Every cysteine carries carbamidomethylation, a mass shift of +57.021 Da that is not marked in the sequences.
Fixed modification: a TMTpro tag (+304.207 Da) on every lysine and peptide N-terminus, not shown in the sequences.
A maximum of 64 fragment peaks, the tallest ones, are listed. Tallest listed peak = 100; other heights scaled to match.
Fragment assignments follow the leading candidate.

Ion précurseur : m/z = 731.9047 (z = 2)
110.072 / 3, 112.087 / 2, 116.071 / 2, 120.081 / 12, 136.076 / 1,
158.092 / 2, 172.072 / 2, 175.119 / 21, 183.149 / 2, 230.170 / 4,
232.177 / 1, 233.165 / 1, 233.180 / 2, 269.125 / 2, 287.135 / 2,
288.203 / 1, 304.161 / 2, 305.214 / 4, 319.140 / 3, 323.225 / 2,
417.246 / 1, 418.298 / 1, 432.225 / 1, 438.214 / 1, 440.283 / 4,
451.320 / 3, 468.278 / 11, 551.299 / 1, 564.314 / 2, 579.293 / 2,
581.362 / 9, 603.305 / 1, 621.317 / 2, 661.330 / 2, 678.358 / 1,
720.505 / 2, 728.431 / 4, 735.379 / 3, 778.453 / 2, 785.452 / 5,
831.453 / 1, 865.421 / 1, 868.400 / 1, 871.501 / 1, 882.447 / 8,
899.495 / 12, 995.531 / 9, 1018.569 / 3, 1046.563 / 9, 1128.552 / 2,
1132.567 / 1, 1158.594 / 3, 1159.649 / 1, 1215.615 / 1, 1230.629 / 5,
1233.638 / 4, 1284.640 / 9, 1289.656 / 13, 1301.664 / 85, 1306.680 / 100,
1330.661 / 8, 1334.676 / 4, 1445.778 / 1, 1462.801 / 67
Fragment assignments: 112.087 [Imm-R-NH3], 120.081 [Imm-F], 136.076 [Imm-Y], 158.092 [y1-NH3], 175.119 [y1], 287.135 [y2-NH3], 304.161 [y2], 305.214 [whole tag], 319.140 [internal FGN], 417.246 [y3], 432.225 [internal IFGN], 440.283 [a1], 468.278 [b1], 564.314 [y4], 581.362 [b2], 661.330 [y5-NH3], 678.358 [y5], 728.431 [b3], 735.379 [y6], 785.452 [b4], 865.421 [y7-NH3], 871.501 [a5], 882.447 [y7], 899.495 [b5], 995.531 [y8], 1018.569 [a6], 1046.563 [b6], 1159.649 [b7], 1462.801 [parent]
Match: YIFGNFIER (prob. 99%)
PTMs: only the fixed ones
Precursor error: +0.5 ppm
Explained intensity: 43%
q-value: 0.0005
Species: Python bivittatus
Neutral mass: 1461.795 Da
Residues the ladder does not order: none

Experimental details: Source species: Python bivittatus. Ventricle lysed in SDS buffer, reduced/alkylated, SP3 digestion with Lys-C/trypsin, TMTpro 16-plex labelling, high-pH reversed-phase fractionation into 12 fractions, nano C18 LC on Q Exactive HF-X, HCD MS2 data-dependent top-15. Sample details: material: heart ventricle tissue; mixed: pooled feeding timepoints (TMT multiplex). Proteolysis was carried out with trypsin. Acquired on Q Exactive HF-X. Processing: isotope clusters collapsed and converted to charge 1; other peaks left as measured.